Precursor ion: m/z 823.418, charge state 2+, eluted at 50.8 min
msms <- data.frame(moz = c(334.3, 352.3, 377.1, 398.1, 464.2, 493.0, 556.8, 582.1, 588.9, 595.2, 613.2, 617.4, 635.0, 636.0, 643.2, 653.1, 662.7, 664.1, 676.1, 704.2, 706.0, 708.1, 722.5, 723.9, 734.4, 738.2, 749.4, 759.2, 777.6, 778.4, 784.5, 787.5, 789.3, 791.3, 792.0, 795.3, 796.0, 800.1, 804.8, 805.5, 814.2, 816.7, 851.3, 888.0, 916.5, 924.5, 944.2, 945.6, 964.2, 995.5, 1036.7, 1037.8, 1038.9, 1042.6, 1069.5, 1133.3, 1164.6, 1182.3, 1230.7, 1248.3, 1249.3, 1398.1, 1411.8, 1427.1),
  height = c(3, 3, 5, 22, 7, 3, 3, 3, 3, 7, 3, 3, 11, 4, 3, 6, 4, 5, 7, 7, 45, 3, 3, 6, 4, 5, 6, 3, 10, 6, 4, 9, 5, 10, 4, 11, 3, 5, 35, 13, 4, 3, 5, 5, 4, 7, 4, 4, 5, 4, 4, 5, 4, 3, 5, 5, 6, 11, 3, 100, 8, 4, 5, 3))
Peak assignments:
ion	m/z
y11	1248.3
y12 2+	706.0
b3	398.1
b10	1182.3
y7	777.6
y11 isotope	1249.3
b6-H2O	704.2
y8	924.5
y4	464.2
y7 isotope	778.4
b10-H2O	1164.6
b7-H2O	851.3
y12	1411.8
b9	1069.5
y3	377.1
y11-H2O	1230.7
Top candidate: M(+15.99)SYPNLFSIISETK (0.99)
Modified residues: oxidation on M1
Molecular formula: C74H116N16O24S
Bonds covered: 7 of 13
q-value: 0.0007
Protein: ATP synthase subunit alpha (atpA, A0A2T5IN56)
Location: 466-479
Taxon: Trichococcus patagoniensis

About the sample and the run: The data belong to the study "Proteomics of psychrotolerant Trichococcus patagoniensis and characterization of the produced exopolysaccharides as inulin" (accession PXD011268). The sample was prepared from Trichococcus patagoniensis. Recorded for this sample: strain: DSM 18806T; material: cells; treatment: growth at 30 °C; extract: French press lysate, in-gel tryptic digest; fraction: gel slice b. Protein digestion was performed with trypsin. The instrument was LTQ Orbitrap, and the fragmentation method was CID. MS2 resolution: low (0.5 m/z tolerance).